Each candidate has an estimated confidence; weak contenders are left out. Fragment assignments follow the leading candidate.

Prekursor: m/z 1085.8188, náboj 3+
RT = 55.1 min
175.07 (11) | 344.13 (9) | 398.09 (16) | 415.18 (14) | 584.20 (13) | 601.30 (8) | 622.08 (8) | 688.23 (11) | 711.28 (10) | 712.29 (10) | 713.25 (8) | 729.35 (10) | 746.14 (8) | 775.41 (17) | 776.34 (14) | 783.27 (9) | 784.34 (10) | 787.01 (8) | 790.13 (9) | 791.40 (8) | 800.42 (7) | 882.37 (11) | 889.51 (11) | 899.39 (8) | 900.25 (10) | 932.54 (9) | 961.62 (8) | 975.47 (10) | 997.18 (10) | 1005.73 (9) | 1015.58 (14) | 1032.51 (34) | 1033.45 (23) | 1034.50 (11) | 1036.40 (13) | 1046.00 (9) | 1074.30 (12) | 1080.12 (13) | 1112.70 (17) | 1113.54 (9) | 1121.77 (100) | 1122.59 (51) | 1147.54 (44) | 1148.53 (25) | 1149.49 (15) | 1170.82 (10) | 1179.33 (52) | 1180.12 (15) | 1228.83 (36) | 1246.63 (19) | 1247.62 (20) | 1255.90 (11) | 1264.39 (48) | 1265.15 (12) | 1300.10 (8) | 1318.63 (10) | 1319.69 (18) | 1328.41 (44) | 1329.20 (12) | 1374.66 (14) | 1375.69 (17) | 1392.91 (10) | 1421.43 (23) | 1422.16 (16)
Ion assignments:
ion	m/z
y1	175.07
y7	775.41
y9	975.47
y10	1032.51
y11	1147.54
y12	1246.63
y14	1374.66
y24^2	1179.33
y25^2	1228.83
y26^2	1264.39
y27^2	1300.10
y28^2	1328.41
y29^2	1392.91
y30^2	1421.43
b4	344.13
b5	415.18
b7	601.30
b9	729.35
b10	800.42
b11	899.39
b12	1036.40
b14	1247.62
b15	1318.63
b16	1375.69
b25^2	1112.70
b5-NH3	398.09
b7-NH3	584.20
b9-H2O	711.28
b10-NH3	783.27
b24-H2O^2	1046.00
p-H2O^3	1080.12
y10+i	1033.45
y11+i	1148.53
Rank 1: GGDNAGEGAAVDPNAGYGANTGAVDGSLSEEAALR plus a sodium ion in place of a proton (+21.982 Da), site not determined
Certainty: 90%
Not ruled out: none close
Neutral mass: 3254.435 Da

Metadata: Proteolytic enzyme: trypsin. Spectra were recorded on Orbitrap Fusion using HCD fragmentation. Fragments were measured at unit resolution, so match them within 0.5 m/z.